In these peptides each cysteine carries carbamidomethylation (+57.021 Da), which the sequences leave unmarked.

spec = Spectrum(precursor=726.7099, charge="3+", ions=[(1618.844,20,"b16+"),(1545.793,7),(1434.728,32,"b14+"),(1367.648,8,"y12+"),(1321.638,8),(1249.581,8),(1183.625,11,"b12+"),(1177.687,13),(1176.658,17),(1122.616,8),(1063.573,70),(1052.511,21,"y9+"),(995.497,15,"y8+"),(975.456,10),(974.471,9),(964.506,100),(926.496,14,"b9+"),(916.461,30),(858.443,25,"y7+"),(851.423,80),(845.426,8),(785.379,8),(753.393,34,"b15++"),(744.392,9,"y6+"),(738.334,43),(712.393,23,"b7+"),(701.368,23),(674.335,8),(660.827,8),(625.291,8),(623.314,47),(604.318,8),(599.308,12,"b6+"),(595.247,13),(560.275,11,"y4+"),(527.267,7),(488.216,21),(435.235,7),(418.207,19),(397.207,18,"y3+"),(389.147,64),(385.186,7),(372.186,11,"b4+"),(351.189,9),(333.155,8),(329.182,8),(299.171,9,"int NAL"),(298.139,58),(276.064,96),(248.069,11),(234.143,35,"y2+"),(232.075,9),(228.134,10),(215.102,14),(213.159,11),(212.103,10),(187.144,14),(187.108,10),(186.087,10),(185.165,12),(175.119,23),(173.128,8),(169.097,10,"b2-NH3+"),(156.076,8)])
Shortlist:
  KGADLNLVDSLGHNALYYSK - 0.99
Calculated monoisotopic mass: 2177.1117 Da
Share of listed intensity explained: 24%
Bond coverage: 13 of 19
Protein match: Ankycorbin (Rai14, Q5U312)
Species: Rattus norvegicus
Order taken from the database: K1-D4, L5-N6, S10-L11, S19-K20

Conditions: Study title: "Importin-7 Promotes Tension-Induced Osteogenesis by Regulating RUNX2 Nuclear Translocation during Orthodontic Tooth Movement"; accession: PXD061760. Sample organism: Rattus norvegicus. The sample: material: bone marrow mesenchymal stem cells (lysate); pull-down: anti-IPO7 antibody; extract: immunoprecipitate. Proteins were cut into peptides with trypsin. Which instrument? Q Exactive. Fragments with a clear isotope pattern were recalculated as singly charged ions.